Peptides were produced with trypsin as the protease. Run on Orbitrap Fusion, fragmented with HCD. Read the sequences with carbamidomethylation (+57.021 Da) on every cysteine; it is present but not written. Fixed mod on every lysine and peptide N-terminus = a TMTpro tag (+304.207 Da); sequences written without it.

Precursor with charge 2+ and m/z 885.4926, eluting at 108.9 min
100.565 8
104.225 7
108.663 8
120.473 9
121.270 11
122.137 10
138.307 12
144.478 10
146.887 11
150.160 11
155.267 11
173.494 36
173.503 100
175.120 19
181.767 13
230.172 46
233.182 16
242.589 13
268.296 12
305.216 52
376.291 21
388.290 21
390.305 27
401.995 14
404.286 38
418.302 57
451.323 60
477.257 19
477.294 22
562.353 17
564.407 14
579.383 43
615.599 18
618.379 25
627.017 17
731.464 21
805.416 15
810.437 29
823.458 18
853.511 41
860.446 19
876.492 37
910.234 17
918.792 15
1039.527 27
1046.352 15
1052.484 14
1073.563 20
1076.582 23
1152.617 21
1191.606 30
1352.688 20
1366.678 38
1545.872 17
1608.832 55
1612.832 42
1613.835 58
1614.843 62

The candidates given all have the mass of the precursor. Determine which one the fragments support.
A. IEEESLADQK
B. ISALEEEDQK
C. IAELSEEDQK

Best fit: C
b and y ions matched in the spectrum: 7 for A, 7 for B and 11 for C.

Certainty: 99%
Annotation:
451.323,y1+
418.302,b1+
305.216,whole tag
579.383,y2+
876.492,precursor-H2O++
1191.606,b8+
390.305,a1+
1039.527,y6+
618.379,b3+
1076.582,b7+
1152.617,y7+
731.464,b4+
1352.688,y9+
823.458,y4+
562.353,y2-NH3+